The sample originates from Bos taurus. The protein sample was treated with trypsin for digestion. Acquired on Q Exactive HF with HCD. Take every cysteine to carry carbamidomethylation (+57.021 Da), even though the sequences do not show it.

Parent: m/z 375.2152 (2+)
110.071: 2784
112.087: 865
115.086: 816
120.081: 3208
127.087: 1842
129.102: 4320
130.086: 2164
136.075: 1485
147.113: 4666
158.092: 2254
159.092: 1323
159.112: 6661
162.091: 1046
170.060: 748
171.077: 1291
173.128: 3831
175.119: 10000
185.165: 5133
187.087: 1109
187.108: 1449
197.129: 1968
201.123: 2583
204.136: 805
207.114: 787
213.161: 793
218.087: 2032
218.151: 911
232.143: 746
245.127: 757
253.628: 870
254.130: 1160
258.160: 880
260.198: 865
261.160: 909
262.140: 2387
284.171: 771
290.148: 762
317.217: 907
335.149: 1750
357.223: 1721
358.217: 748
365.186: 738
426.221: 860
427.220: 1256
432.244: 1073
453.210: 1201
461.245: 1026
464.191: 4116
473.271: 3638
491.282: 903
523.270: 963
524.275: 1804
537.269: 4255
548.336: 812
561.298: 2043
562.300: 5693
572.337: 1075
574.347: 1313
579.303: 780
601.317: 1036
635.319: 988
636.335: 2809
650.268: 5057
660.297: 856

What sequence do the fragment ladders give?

The precursor at m/z 375.2152, charge 2+, has a neutral mass of 748.416 Da.

Starting from water plus a proton (19.018), the y series reads from the C-terminus:
y1 147.113: +128.095 = K
y2 218.151: +71.038 = A
y3 365.186: +147.035 = M(+15.99)
y5 537.269: +172.083 = a gap that fits A + T (order open)
y6 636.335: +99.066 = V
The last y ion falls 113.09 short of MH+, which corresponds to L/I

Result: LV<gap 172.083>M(ox)AK, incomplete where a mass is shown. L stands for leucine or isoleucine, which have the same mass.

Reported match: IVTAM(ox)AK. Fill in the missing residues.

The gap of 172.083 is TA, calculated 172.085.
Its calculated mass is 748.415 Da, and the precursor gives 748.416.

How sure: 98%
Marked peaks:
129.102  y1-H2O
130.086  y1-NH3
147.113  y1
185.165  a2
201.123  y2-NH3
213.161  b2
218.151  y2
365.186  y3
473.271  y5-CH4SO
537.269  y5
572.337  y6-CH4SO
636.335  y6